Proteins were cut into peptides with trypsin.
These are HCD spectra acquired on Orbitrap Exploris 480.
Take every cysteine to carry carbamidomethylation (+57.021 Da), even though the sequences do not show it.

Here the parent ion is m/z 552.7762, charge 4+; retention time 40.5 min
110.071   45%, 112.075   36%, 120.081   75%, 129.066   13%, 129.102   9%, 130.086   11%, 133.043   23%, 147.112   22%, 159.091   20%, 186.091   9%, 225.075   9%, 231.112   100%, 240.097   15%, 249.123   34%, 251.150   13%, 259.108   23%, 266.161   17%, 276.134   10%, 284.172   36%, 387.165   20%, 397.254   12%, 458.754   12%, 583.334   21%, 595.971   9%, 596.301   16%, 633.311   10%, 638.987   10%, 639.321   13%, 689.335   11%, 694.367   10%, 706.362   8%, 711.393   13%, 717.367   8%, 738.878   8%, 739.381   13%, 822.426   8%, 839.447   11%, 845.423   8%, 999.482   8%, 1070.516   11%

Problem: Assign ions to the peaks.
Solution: y1 +K 147.112, y2 +H 284.172, y3 +L 397.254, y4 +W 583.334, y5 +Q 711.393, y6 +Q 839.447, y7 +C 999.482, y8 +A 1070.516, y11++ +HLR 738.878, y1-H2O 129.102, y1-NH3 130.086, y2-H2O 266.161, y5-NH3 694.367, y6-NH3 822.426, b2-H2O 259.108, b3-H2O 387.165, b10-H2O++ 596.301, a2 249.123, int HL 251.150, int FQ 276.134, H immonium 110.071, F immonium 120.081, C(cam) immonium 133.043, W immonium 159.091, y11++ isotope 739.381

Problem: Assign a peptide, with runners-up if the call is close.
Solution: EFQQAQHLRACQQWLHK
Confidence: high, 99%

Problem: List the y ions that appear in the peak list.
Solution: y1, y2, y3, y4, y5, y6, y7, y8 and y11.

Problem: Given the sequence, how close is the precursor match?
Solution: Compared with the calculated m/z (552.7774), the error amounts to -2.3 ppm.

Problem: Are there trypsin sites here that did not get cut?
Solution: No cut occurred after R9, so the count is 1.

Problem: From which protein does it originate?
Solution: Napin-2 (P01090, Brassica napus), residues 50 to 66 (other genes whose proteins hold it: 17).